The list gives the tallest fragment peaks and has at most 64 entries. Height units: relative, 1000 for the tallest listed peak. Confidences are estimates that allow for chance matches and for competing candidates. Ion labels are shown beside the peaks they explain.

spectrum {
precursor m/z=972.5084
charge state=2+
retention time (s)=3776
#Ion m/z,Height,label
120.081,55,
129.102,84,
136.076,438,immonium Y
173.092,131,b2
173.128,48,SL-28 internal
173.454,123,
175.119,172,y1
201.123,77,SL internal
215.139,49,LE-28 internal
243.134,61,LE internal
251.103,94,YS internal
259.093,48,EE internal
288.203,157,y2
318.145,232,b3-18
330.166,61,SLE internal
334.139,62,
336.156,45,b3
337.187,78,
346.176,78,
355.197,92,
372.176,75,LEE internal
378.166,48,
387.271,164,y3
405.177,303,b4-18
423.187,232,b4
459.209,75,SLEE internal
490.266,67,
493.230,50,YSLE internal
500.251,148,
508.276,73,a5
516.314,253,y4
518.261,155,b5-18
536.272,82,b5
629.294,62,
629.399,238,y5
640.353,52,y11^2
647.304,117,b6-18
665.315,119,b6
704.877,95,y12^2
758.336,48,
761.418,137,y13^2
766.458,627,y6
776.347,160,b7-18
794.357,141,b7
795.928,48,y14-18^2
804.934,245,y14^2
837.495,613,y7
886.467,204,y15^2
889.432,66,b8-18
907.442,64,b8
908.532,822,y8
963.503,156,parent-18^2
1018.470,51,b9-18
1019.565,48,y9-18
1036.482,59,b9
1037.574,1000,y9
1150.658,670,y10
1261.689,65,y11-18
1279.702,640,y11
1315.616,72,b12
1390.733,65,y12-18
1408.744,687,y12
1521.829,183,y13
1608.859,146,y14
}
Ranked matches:
* ATYSLEELEAAHIEVLR: 0.99
Modified residues: none; Formula: C86H138N22O29; Calculated monoisotopic mass: 1943.0000 Da; Error: +1.2 ppm; Explained intensity: 92%; Organism: Sulfurospirillum multivorans; Precursor neutral mass: 1943.002 Da; Order not shown by the fragments: A1-T2

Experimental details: Species in the dataset: Sulfurospirillum multivorans and Sulfurospirillum cavolei NBRC 109482. Recorded for this sample: material: cells; extract: crude extract, short SDS gel cleanup. Cleaved with trypsin. Mass spectrometer Orbitrap Fusion, fragmentation HCD.